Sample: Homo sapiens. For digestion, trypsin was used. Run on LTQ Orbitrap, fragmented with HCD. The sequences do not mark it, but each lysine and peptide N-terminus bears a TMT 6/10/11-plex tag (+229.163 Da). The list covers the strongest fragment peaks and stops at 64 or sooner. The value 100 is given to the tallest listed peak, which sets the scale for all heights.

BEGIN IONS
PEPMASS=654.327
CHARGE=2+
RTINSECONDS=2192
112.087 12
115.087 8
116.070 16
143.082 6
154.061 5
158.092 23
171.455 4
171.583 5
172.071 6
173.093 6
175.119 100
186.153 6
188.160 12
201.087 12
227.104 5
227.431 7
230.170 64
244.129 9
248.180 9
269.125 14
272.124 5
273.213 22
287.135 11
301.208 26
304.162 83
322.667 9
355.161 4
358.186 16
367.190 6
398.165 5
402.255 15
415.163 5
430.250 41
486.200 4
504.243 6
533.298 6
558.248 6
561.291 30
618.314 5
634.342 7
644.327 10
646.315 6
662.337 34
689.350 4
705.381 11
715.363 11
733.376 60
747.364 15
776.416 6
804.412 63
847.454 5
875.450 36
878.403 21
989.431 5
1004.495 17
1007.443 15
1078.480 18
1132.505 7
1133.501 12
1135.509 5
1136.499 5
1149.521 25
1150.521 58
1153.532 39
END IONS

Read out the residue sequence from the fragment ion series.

The neutral mass of the precursor (m/z 654.327, 2+) is 1306.639 Da.

Starting from water plus a proton (19.018), the y series reads from the C-terminus:
y1 175.119: +156.101 = R
y2 304.162: +129.043 = E
y4 504.243: +200.081 = a gap, perhaps A + E, or C + P
y6 646.315: +142.072 = a mass that would fit A + A
y7 747.364: +101.049 = T
y8 878.403: +131.039 = M
y9 1007.443: +129.040 = E
MH+ exceeds the last y ion by 300.20, corresponding to A with the terminal +229.16

From the N-terminus, the b series, with one proton (1.007) as its origin:
b1 301.208: +300.201 = A with the terminal +229.16
b2 430.250: +129.042 = E
b3 561.291: +131.041 = M
b4 662.337: +101.046 = T
b5 733.376: +71.039 = A
b6 804.412: +71.036 = A
b7 875.450: +71.038 = A
b8 1004.495: +129.045 = E
Step from the last b ion to MH+ less water: 285.14 = a gap, perhaps E + R, or V + W

The matched sequence, AEMTAAAEER, has a theoretical mass of 1306.639 Da.

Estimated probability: 0.99
Assigned peaks:
  175.119 y1
  304.162 y2
  504.243 y4
  646.315 y6
  747.364 y7
  878.403 y8
  1007.443 y9
  301.208 b1
  430.250 b2
  561.291 b3
  662.337 b4
  733.376 b5
  804.412 b6
  875.450 b7
  1004.495 b8
  158.092 y1-17
  287.135 y2-17
  558.248 y5-17
  989.431 y9-18
  644.327 b4-18
  715.363 b5-18
  273.213 a1
  402.255 a2
  533.298 a3
  634.342 a4
  705.381 a5
  776.416 a6
  847.454 a7
  115.087 int(AA-28)
  143.082 int(AA)
  173.093 int(TA)
  201.087 int(AE)
  244.129 int(TAA)
  272.124 int(AAE)
  112.087 immonium R-17
  230.170 cleaved tag